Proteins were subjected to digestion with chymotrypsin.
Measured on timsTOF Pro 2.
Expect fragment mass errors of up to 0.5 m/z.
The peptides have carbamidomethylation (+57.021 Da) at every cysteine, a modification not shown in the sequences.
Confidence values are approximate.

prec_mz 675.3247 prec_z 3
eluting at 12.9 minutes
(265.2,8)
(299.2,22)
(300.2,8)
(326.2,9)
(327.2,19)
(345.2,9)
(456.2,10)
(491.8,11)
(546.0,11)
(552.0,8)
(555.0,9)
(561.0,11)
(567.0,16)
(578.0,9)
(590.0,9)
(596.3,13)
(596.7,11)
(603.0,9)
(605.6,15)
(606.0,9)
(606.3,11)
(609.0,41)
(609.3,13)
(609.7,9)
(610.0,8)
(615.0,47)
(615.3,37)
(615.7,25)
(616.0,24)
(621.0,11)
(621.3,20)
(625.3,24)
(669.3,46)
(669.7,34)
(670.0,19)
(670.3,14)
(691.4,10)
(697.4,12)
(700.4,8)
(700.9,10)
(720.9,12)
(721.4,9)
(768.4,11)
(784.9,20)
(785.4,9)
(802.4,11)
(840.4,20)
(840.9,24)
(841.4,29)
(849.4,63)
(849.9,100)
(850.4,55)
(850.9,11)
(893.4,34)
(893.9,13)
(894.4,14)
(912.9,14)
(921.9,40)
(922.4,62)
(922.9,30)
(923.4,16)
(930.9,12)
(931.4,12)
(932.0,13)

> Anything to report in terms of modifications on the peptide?
No modification to report.

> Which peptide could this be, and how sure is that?
YYEKIERTTKSPSDSGY - 0.99

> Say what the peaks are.
299.2 a2, 326.2 y3, 327.2 b2, 456.2 b3, 491.8 b7 2+, 625.3 y6, 669.7 parent-H2O 3+, 697.4 b5, 700.4 b11 2+, 720.9 y13 2+, 784.9 y14 2+, 840.4 y8, 849.4 y15 2+, 893.4 b15 2+, 921.9 b16 2+, 930.9 y16 2+

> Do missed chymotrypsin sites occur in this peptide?
Cleavage was missed after Y1 and Y2, for a total of 2.

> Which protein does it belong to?
Microtubule-associated protein 1B (MAP1B, P46821), residues 1905 to 1921.

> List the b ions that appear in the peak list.
b2, b3, b5, b7, b11, b15 and b16.

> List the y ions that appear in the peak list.
y3, y6, y8, y13, y14, y15 and y16.